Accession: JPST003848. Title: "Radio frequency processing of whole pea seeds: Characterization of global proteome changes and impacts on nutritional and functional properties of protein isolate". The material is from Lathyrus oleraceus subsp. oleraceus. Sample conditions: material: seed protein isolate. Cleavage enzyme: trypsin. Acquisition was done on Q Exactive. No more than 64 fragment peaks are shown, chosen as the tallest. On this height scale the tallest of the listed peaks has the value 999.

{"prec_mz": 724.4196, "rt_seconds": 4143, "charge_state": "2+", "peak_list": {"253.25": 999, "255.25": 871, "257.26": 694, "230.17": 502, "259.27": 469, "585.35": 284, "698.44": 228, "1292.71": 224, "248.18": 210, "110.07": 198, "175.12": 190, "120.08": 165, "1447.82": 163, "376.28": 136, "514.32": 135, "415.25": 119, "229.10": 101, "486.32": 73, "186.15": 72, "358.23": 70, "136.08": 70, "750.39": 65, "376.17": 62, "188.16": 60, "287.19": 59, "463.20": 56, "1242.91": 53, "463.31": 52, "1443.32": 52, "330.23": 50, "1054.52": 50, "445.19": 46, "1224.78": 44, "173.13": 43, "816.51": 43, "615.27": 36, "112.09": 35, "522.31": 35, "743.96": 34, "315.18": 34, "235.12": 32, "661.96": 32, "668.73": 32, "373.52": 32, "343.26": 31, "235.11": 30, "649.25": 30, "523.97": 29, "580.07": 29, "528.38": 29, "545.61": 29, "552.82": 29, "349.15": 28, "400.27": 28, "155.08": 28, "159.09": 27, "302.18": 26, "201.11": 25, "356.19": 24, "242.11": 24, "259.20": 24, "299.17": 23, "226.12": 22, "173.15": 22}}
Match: (tmt)-GAGVAIPMFSIR, probability 99%
PTMs: a TMT 6/10/11-plex tag on the N-terminus
Theoretical neutral mass: 1446.8220 Da
Share of listed intensity explained: 29%
Bond coverage: 8 of 11
Protein's organism: Pisum sativum
Neutral mass: 1446.825 Da
Interpreted peaks:
imm R-NH3: 112.09
imm F: 120.08
y1: 175.12
cleaved tag: 230.17
a1: 259.20
b1: 287.19
a2: 330.23
b2: 358.23
b3: 415.25
a4: 486.32
b4: 514.32
y4: 522.31
b5: 585.35
b6: 698.44
y6: 750.39
precursor: 1447.82